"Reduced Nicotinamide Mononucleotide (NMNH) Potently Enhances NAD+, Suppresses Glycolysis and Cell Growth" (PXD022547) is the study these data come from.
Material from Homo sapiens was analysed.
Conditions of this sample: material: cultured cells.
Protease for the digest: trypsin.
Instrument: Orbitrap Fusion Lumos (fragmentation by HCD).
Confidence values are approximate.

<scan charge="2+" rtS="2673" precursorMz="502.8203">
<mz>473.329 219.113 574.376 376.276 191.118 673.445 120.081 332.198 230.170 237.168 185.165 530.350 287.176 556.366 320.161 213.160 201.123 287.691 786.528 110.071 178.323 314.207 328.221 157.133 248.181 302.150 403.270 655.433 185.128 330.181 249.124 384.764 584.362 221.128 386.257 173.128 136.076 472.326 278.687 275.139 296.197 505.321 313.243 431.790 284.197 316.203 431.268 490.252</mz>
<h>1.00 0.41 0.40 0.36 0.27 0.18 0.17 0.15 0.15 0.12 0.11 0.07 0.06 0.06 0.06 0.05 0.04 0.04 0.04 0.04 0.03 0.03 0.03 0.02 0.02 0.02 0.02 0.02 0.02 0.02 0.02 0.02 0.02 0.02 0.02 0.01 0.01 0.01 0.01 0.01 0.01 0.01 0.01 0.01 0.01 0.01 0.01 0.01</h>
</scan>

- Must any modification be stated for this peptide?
  Yes, it bears a TMT 6/10/11-plex tag on K7.

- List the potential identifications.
  FALVTPK[TMT6plex] (almost certain, 98%)

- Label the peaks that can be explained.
  Imm-F	120.081
AL-CO internal	157.133
VT-CO internal	173.128
AL internal	185.128
LV-CO internal	185.165
a2	191.118
VT internal	201.123
LV internal	213.160
b2	219.113
intact tag	230.170
ALV internal	284.197
LVT-H2O internal	296.197
LVT internal	314.207
y4-H2O^2	328.221
b3	332.198
y1	376.276
y5-H2O^2	384.764
a4	403.270
b4	431.268
y2	473.329
y3-H2O	556.366
y3	574.376
y4-H2O	655.433
y4	673.445
y5	786.528

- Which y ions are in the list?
  y1, y2, y3, y4 and y5.